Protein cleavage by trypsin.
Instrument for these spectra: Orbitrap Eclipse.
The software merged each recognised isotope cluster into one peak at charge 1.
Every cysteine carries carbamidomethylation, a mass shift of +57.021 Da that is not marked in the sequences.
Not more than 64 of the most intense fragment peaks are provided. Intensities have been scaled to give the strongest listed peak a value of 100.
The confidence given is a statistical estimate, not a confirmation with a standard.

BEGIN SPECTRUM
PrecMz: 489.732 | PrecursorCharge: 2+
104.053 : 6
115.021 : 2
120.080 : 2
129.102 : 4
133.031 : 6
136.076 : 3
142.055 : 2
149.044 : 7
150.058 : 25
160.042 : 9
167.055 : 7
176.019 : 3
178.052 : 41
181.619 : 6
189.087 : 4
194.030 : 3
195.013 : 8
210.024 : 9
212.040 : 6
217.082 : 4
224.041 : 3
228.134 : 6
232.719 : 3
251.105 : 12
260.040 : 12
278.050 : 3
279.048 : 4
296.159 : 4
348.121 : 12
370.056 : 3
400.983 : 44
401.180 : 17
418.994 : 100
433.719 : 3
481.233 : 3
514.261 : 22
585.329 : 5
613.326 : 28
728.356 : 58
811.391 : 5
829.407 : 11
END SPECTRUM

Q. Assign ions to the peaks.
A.
| m/z | ion |
|---|---|
| 150.058 | y(1) +M |
| 251.105 | y(2) +T |
| 401.180 | b(3) +RED |
| 514.261 | b(4) +I |
| 613.326 | b(5) +V |
| 728.356 | b(6) +D |
| 829.407 | b(7) +T |
| 348.121 | y(3)-H2O |
| 811.391 | b(7)-H2O |
| 104.053 | imm. M |

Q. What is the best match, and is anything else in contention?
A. REDIVDTM - very high

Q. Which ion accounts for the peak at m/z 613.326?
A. The ion b(5) accounts for m/z 613.326: the first 5 residues (REDIV), charge 1+.

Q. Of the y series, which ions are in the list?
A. y1 and y2.

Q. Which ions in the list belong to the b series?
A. b3, b4, b5, b6 and b7.

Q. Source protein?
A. Ataxin-2-like protein (ATXN2L, Q8WWM7), residues 176 to 183.